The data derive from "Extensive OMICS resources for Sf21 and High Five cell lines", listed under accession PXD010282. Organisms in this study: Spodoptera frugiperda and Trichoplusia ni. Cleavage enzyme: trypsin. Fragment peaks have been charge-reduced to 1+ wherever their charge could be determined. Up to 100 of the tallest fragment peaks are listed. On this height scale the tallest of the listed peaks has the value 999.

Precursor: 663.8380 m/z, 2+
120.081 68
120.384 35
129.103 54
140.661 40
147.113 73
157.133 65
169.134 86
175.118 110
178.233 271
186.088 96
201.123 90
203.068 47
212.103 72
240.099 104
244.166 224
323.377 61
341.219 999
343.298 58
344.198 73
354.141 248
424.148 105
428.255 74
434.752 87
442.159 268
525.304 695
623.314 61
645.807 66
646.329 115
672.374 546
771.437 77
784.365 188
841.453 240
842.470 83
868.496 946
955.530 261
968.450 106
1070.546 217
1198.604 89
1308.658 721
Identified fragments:
y_1 +K	147.113
y_2 +P	244.166
y_3 +P	341.219
y_4 +S	428.255
y_5 +P	525.304
y_6 +F	672.374
y_7 +V	771.437
y_8 +P	868.496
y_8^2	434.752
y_9 +S	955.530
y_10 +D	1070.546
y_12 +GA	1198.604
b_2 +QG	186.088
y_1-H2O	129.103
b_3-NH3	240.099
b_4-H2O	354.141
b_5-NH3	442.159
b_8-H2O	784.365
b_10-H2O	968.450
int DS	203.068
int PVF	344.198
immonium F	120.081
Best match: QGADSPVFPSPPK (prob. 99%)
Modified residues: none
Elemental formula: C60H91N15O19
Monoisotopic mass: 1325.6616 Da
Mass error: -0.1 ppm
Explained intensity: 71%
Bond coverage: 12 of 12
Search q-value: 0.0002
Observed mass: 1325.661 Da
Order taken from the database: none